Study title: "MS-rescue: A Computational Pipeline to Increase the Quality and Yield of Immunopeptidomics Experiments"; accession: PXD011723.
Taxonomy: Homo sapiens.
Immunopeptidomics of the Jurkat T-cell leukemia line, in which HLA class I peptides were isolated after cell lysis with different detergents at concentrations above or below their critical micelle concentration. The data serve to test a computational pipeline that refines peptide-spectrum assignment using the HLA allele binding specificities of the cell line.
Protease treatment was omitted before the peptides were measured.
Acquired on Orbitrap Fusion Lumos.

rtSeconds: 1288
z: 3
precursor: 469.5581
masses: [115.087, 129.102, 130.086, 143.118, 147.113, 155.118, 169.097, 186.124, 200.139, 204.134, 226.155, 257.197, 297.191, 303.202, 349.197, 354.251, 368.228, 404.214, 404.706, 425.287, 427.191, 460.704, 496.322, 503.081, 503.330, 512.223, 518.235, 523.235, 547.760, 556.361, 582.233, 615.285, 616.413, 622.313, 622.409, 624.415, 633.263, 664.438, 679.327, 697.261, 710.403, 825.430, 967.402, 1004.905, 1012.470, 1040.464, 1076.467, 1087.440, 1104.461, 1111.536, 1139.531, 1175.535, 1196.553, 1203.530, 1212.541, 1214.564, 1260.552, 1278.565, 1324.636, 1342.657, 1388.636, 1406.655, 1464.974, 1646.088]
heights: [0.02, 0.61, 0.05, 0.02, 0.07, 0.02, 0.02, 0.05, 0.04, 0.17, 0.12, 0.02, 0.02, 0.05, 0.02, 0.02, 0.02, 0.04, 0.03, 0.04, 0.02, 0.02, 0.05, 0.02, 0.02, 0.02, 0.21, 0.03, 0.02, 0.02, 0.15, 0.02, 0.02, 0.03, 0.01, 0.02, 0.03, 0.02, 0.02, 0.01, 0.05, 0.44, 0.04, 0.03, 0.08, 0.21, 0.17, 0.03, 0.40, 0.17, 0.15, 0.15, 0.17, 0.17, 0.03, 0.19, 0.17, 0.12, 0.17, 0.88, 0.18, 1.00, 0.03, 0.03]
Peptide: RM(+15.99)YDDRNHVGK
Reliability: near certain
Alternative assignments: none
Modifications: oxidation on M2
Chemical formula: C57H91N21O19S
Monoisotopic mass: 1405.6521 Da
Precursor mass error: +0.3 ppm
Explained intensity: 64%
Cleavages seen: 6 of 10
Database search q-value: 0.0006
Protein: Cyclin-D-binding Myb-like transcription factor 1 (DMTF1, Q9Y222)
Location: 216-226
Residues the ladder does not order: R1-D4, R6-N7
Marked peaks: y1-H2O at 129.102; y1-NH3 at 130.086; y1 at 147.113; y2-H2O at 186.124; y2 at 204.134; y3 at 303.202; y7-H2O^2+ at 404.214; y7-NH3^2+ at 404.706; b4-CH4SO at 518.235; int(DRNH) at 523.235; b4 at 582.233; b5-CH4SO at 633.263; b5 at 697.261; y6 at 710.403; y7 at 825.430; b7 at 967.402; b8-CH4SO at 1040.464; a8 at 1076.467; b8-NH3 at 1087.440; b8 at 1104.461; b9-CH4SO at 1139.531; a9 at 1175.535; b10-CH4SO at 1196.553; b9 at 1203.530; b10 at 1260.552; parent at 1406.655